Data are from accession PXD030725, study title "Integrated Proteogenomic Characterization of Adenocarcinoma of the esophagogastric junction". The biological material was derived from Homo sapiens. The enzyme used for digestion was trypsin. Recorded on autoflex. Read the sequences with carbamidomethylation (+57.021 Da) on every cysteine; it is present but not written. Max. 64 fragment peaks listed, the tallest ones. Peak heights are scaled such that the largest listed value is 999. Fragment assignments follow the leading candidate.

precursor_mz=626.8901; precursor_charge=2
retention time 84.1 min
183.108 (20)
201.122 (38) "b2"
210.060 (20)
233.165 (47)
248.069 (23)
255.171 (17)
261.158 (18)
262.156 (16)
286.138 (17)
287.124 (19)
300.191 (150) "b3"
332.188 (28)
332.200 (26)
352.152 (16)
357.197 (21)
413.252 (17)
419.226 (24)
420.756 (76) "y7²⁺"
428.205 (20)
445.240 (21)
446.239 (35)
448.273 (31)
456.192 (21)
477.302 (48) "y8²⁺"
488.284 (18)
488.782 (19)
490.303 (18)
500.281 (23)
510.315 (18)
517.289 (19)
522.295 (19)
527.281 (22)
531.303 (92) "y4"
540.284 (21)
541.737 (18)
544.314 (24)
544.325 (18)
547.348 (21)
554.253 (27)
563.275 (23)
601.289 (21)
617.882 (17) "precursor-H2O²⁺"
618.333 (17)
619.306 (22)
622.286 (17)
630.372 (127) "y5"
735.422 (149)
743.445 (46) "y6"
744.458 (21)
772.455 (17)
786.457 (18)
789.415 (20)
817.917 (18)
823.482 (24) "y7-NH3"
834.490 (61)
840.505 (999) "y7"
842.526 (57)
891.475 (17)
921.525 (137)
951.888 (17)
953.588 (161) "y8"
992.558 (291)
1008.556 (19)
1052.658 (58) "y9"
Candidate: SLVLPIVLWGR
Probability: 0.99
PTMs: none
Formula: C61H101N15O13
Calculated monoisotopic mass: 1251.7703 Da
Mass error: -3.7 ppm
Intensity explained: 52%
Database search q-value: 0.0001
Protein: WD repeat-containing protein 7 (WDR7, Q9Y4E6)
Organism: Homo sapiens
Residues the ladder does not order: S1-L2, L8-R11